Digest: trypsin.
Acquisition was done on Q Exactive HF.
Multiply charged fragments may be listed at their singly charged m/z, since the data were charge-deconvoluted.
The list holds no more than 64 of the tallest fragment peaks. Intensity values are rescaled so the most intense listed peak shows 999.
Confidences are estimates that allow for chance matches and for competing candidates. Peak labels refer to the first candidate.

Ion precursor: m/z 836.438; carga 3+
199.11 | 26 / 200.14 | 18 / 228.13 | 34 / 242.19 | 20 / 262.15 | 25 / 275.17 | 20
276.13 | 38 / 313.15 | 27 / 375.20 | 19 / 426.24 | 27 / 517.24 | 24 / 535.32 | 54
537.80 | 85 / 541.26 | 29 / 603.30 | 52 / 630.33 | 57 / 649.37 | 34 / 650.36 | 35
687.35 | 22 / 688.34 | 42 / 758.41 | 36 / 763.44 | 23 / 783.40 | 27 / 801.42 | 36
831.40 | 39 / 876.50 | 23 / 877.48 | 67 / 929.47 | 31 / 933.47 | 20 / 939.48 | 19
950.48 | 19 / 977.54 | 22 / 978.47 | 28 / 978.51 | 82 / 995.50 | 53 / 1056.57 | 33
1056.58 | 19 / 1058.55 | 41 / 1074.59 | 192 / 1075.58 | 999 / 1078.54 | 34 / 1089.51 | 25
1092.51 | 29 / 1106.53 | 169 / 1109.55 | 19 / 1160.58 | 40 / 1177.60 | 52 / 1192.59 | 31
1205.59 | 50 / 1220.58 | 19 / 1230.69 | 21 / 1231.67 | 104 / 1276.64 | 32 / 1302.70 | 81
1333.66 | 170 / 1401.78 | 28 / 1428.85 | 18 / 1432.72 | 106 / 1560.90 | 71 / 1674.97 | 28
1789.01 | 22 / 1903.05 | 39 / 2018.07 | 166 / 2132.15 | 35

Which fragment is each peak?
275.17: y2 +QK, 535.32: y4 +FL, 650.36: y5 +N(deam), 763.44: y6 +I, 877.48: y7 +N, 978.51: y8 +T, 1075.58: y9 +P, 1231.67: y11 +GV, 1302.70: y12 +A, 1401.78: y13 +V, 939.48: y17++, 242.19: b2 +LK, 517.24: b4 +DC(cam), 630.33: b5 +L, 831.40: b7 +SN, 978.47: b8 +F, 1106.53: b9 +Q, 1205.59: b10 +V, 603.30: b10++, 1276.64: b11 +A, 1333.66: b12 +G, 1432.72: b13 +V, 929.47: b17++, 1058.55: y9-NH3, 1089.51: b9-NH3, 950.48: a8, 1078.54: a9, 1177.60: a10, 199.11: int. PT, 200.14: int. QV-CO, 228.13: int. QV, 276.13: int. FQ, 313.15: int. PTN, 375.20: int. FQV, 426.24: int. PTNI, 541.26: int. PTNIN(deam)

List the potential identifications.
LKDC(cam)LSNFQVAGVPTNIN(deam)FLQK - 95%

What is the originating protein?
Methylcrotonoyl-CoA carboxylase subunit alpha, mitochondrial (MCCA, Q42523), residues 441 to 462 (not unique: other genes encoding it, 2).